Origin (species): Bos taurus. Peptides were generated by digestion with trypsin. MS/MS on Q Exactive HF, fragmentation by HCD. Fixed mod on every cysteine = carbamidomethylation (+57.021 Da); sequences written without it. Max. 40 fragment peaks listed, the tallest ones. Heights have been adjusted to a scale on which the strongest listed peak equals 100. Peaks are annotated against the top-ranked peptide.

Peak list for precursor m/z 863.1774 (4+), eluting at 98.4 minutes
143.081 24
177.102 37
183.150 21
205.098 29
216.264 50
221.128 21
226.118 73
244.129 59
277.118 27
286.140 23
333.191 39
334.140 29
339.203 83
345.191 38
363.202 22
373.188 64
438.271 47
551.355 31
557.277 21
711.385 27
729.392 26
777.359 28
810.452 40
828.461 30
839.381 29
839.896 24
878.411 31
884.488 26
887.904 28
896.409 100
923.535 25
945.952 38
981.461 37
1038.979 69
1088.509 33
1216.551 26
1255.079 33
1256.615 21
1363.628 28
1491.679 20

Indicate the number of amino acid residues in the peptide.
A total of 31 residues.

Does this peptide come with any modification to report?
No, none to report.

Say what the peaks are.
| m/z | ion |
|---|---|
| 333.191 | y2 |
| 557.277 | y4 |
| 777.359 | y6 |
| 878.411 | y7 |
| 1216.551 | y10 |
| 1363.628 | y11 |
| 1491.679 | y12 |
| 839.381 | y14^2 |
| 896.409 | y15^2 |
| 945.952 | y16^2 |
| 981.461 | y17^2 |
| 1038.979 | y18^2 |
| 1088.509 | y19^2 |
| 1255.079 | y22^2 |
| 143.081 | b2 |
| 244.129 | b3 |
| 729.392 | b7 |
| 828.461 | b8 |
| 887.904 | y15-NH3^2 |
| 226.118 | b3-H2O |
| 373.188 | b4-H2O |
| 711.385 | b7-H2O |
| 810.452 | b8-H2O |
| 923.535 | b9-H2O |
| 177.102 | internal GF-CO |
| 205.098 | internal GF |
| 277.118 | internal FE |
| 286.140 | internal VDA |
| 334.140 | internal GFE |
| 339.203 | internal PLQ |
| 438.271 | internal PLQV |
| 551.355 | internal PLQVL |

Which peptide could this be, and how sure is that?
AATFPLQVLGFEVDAVNSVQFSNHTGYSHWK
ID confidence: confident, 99%

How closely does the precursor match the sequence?
The expected m/z is 863.1783, making the error -1.0 ppm.

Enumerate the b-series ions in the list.
b2, b3, b7 and b8.